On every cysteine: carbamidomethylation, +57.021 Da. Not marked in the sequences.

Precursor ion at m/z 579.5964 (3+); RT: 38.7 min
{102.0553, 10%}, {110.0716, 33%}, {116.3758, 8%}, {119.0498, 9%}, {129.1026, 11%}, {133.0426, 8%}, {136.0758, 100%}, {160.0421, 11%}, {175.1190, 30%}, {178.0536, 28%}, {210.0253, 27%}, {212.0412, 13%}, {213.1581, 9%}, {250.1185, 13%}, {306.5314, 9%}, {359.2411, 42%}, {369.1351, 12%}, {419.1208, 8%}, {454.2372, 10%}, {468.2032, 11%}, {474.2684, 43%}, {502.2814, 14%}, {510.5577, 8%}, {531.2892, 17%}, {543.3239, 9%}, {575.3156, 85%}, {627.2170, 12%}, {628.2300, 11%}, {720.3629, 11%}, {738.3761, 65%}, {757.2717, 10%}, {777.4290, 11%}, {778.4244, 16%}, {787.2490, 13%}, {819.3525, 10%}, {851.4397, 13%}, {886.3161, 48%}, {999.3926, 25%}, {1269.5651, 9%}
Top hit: VCAHCEELYTDALR, probability 0.99
Chemical formula: C72H113N21O25S2; Precursor mass error: +0.9 ppm; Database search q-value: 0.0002; Precursor neutral mass: 1735.767 Da; Stretches of unproven order: C2-H4, A12-L13
Interpreted peaks: imm. E (102.0553); imm. H (110.0716); imm. C(cam) (133.0426); imm. Y (136.0758); y1 (175.1190); y3 (359.2411); internal CAH (369.1351); internal CEE (419.1208); b4 (468.2032); y4 (474.2684); y5 (575.3156); b5 (628.2300); y6-18 (720.3629); y6 (738.3761); b6 (757.2717); y13^2 (819.3525); b7 (886.3161); b8 (999.3926); y10 (1269.5651)

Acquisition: The peptides come from proteins digested with trypsin. Run on Q Exactive, fragmented with HCD.